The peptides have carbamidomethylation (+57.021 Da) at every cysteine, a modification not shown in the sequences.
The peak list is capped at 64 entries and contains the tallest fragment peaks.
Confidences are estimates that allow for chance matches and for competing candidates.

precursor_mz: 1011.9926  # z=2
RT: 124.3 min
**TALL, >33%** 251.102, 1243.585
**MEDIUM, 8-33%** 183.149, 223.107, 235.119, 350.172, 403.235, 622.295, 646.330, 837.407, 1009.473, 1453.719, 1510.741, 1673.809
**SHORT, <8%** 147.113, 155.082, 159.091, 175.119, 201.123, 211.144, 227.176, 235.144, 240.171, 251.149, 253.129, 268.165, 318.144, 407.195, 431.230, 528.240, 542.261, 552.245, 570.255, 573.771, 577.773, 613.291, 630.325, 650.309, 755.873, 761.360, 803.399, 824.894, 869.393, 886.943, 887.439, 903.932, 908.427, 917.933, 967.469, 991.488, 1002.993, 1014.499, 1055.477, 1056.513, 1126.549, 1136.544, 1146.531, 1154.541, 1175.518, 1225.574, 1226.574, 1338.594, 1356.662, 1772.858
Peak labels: y(5) 646.33, y(6) +D 761.36, y(7) +F 908.43, y(8) +T 1009.47, y(9) +H 1146.53, y(9)(2+) 573.77, y(10) +P 1243.59, y(10)(2+) 622.30, y(11) +I 1356.66, y(12) +P 1453.72, y(13) +G 1510.74, y(13)(2+) 755.87, y(14) +Y 1673.81, y(14)(2+) 837.41, y(15) +V 1772.86, y(15)(2+) 886.94, b(2) +SY 251.10, b(3) +V 350.17, b(5) +YG 570.26, b(9) 1014.50, b(14)(2+) 824.89, b(15)(2+) +W 917.93, b(16)(2+) +V 967.47, y(10)-18 1225.57, y(10)-17 1226.57, y(10)-18(2+) 613.29, b(5)-18 552.25, a(2) 223.11, a(5) 542.26, parent-18(2+) 1002.99, internal-GP 155.08, internal-PI-28 183.15, internal-PI 211.14, internal-PH 235.12, internal-GPI 268.17, internal-YGP 318.14, internal-YGPI 431.23, imm. W 159.09, y(15)(2+) isotope 887.44
Proposed sequence: SYVYGPIPHTFDRDWVA
Confidence in the match: confident, 99%
Modified residues: none; Intensity explained: 82%; Bond coverage: 14 of 16; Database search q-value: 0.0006; Protein match: Cytochrome c oxidase subunit 4 isoform 1, mitochondrial (Cox4i1, P19783); Protein positions: 123-139; Taxon: Mus musculus; Observed mass: 2021.971 Da; Order not shown by the fragments: S1-Y2, R13-D14

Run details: Sample: Mus musculus. Proteins were cut into peptides with trypsin. Fragmentation by HCD; spectra measured on Q Exactive Plus.